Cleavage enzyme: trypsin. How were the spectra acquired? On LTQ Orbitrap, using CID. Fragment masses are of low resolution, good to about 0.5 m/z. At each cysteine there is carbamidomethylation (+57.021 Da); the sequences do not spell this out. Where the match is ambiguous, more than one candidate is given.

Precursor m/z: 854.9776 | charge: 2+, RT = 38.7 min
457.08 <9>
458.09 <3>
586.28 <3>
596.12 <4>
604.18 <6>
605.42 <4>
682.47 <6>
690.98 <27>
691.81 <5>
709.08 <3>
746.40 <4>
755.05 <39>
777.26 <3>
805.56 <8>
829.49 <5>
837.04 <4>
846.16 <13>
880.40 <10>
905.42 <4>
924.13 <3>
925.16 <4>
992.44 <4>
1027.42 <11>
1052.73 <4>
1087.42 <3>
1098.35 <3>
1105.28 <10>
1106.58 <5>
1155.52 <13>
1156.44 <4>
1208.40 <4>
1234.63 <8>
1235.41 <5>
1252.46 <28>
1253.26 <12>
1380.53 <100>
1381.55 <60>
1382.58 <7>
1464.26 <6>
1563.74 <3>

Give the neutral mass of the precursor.
1707.941 Da. Working: subtract the proton mass 1.00728 from the m/z, then multiply by 2.

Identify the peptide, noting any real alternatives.
VTKPQGAFYLFPNVK (99%)

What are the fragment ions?
457.08 y(4), 458.09 y(4) isotope, 586.28 y(5)-H2O, 604.18 y(5), 690.98 y(12)++, 755.05 y(13)++, 805.56 y(14)++, 829.49 b(8), 846.16 prec-H2O++, 880.40 y(7), 992.44 b(9), 1027.42 y(8), 1087.42 b(10)-H2O, 1098.35 y(9), 1105.28 b(10), 1155.52 y(10), 1156.44 y(10) isotope, 1234.63 b(11)-H2O, 1252.46 b(11), 1253.26 b(11) isotope, 1380.53 y(12), 1381.55 y(12) isotope

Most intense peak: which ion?
You are looking at y(12) at m/z 1380.53, which corresponds to the last 12 residues (PQGAFYLFPNVK), charge 1+.

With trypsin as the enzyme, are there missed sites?
It has none.

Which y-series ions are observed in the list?
y4, y5, y7, y8, y9, y10, y12, y13 and y14.

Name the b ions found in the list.
b8, b9, b10 and b11.